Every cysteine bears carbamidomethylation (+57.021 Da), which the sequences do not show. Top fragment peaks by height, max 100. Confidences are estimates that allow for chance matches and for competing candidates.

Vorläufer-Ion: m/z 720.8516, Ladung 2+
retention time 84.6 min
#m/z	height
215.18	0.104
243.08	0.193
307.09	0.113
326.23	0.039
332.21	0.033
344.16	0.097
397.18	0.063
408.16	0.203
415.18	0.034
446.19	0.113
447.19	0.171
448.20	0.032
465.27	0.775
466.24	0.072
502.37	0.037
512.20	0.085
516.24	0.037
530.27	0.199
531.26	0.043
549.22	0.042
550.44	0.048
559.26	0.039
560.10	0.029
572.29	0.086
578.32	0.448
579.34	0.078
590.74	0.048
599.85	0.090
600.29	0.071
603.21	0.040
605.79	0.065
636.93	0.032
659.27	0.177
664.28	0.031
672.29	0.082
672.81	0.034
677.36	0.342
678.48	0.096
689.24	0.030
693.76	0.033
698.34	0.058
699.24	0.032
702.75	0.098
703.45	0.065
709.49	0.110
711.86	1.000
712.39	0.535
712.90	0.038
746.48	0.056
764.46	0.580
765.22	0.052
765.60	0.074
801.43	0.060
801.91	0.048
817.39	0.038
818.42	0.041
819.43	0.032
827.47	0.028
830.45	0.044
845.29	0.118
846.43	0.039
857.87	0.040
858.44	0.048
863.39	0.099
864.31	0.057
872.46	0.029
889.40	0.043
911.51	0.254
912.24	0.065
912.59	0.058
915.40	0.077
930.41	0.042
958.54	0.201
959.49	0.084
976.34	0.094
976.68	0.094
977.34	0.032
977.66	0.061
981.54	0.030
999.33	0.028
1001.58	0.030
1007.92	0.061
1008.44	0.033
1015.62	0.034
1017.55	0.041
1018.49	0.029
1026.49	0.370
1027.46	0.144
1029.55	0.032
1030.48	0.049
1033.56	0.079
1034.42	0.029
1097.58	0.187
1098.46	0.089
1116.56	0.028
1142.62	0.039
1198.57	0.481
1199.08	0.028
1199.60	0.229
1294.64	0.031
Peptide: LETADFSVLGTCK (0.99)
Error: -5.5 ppm
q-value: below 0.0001
Protein match: Uncharacterized protein (AB1Y20_020733, A0AB34JW33)
Protein positions: 331-343
Protein's organism: Prymnesium parvum
Neutral mass: 1439.689 Da
Residues whose order the peaks leave open: L1-E2
Assigned peaks: y2+ = 307.09, y3+ = 408.16, y4+ = 465.27, y5+ = 578.32, y6+ = 677.36, y7+ = 764.46, y8+ = 911.51, y9+ = 1026.49, y10+ = 1097.58, y11+ = 1198.57, y11++ = 599.85, b2+ = 243.08, b3+ = 344.16, b4+ = 415.18, b5+ = 530.27, b8+ = 863.39, b10+ = 1033.56, b12+ = 1294.64, y4-H2O+ = 447.19, y9-H2O+ = 1008.44, b3-H2O+ = 326.23, b4-H2O+ = 397.18, b5-H2O+ = 512.20, b6-H2O+ = 659.27, b9-H2O+ = 958.54, b10-H2O+ = 1015.62, b11-H2O+ = 1116.56, a2+ = 215.18, a5+ = 502.37, precursor-H2O++ = 711.86, y4+ isotope = 466.24, b5+ isotope = 531.26, y5+ isotope = 579.34, y6+ isotope = 678.48, b8+ isotope = 864.31, b9-H2O+ isotope = 959.49, y9+ isotope = 1027.46, b10+ isotope = 1034.42, y10+ isotope = 1098.46

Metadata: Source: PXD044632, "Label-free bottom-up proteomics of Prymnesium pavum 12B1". The sample comes from Prymnesium parvum. Sample details: strain: 12B1; material: lyophilized cell pellet; extract: tryptic peptides (urea/SDS lysate). enzyme=trypsin. Precursors were fragmented using CID; instrument: Orbitrap Fusion. MS2 resolution: low (0.5 m/z tolerance).